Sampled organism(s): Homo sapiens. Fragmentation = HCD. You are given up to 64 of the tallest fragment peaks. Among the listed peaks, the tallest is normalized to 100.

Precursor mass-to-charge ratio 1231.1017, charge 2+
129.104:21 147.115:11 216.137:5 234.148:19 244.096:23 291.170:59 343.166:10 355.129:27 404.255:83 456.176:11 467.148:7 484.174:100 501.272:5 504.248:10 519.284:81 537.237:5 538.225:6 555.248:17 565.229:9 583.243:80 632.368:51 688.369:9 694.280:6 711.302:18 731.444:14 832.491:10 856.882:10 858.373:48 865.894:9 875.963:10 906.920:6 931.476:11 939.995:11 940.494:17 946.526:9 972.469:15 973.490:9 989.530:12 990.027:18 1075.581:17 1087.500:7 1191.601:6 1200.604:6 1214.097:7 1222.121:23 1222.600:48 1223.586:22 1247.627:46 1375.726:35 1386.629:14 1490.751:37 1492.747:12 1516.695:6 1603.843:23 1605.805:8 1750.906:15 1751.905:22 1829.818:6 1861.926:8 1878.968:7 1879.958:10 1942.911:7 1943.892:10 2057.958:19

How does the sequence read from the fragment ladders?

Converting the precursor at m/z 1231.1017 (2+) to neutral mass gives 2460.189 Da.

y ladder as read from the C-terminus, with water plus a proton (19.018) as the base:
y1 147.115: +128.097 = K
y2 234.148: +87.033 = S
y3 291.170: +57.022 = G
y4 404.255: +113.085 = L/I
y5 519.284: +115.029 = D
y6 632.368: +113.084 = L/I
y7 731.444: +99.076 = V
y8 832.491: +101.047 = T
y9 946.526: +114.035 = N
y10 1075.581: +129.055 = E
y12 1247.627: +172.046 = tentatively D + G, order unknown
y13 1375.726: +128.099 = K
y14 1490.751: +115.025 = D
y15 1603.843: +113.092 = L/I
y16 1750.906: +147.063 = F
y17 1878.968: +128.062 = Q
Remaining mass between the last y ion and MH+: 582.23 = residues left unassigned

The b-ion series, read from the N-terminus, with a start of 1.007 (one proton):
b? 355.129: +354.122 = residues left unassigned
b? 484.174: +129.045 = E
b? 583.243: +99.069 = V
b? 711.302: +128.059 = Q
b? 858.373: +147.071 = F
b? 1386.629: +528.256 = residues left unassigned
b? 1942.911: +556.282 = residues left unassigned
b? 2057.958: +115.047 = D

That gives (354.122 Da)EVQFLDK(172.046 Da)ENTVLDLGSK; these steps do not settle the rest. Mass does not tell L from I, so L stands for either.

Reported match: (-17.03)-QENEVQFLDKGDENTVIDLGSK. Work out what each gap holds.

354.122: (-17.03)-QEN, 354.118 by calculation
172.046: GD, 172.048 by calculation
Peptide mass: 2460.166 Da (calculated).

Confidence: 0.99
Peaks accounted for:
484.174: b4
404.255: y4
519.284: y5
583.243: b5
291.170: y3
632.368: y6
1222.600: parent-NH3 2+
858.373: b7
1247.627: y12
1490.751: y14
1375.726: y13
355.129: b3
244.096: internal EN
1603.843: y15
1751.905: y16 M+1
129.104: y1-H2O
2057.958: b18
234.148: y2
711.302: b6
990.027: y18 2+ M+1
940.494: y17 2+ M+1
1075.581: y10
555.248: a5
1750.906: y16
1386.629: b12
731.444: y7
989.530: y18 2+
456.176: a4
939.995: y17 2+
931.476: y17-NH3 2+
147.115: y1
875.963: y16 2+
343.166: internal NEV
856.882: b15-H2O 2+
832.491: y8
504.248: internal EVQF
1879.958: y17 M+1
946.526: y9
688.369: y13 2+
865.894: b15 2+
565.229: b5-H2O
1861.926: y17-NH3
467.148: b4-NH3
1878.968: y17
1942.911: b17
906.920: b16-NH3 2+
694.280: b6-NH3
216.137: y2-H2O
501.272: y5-H2O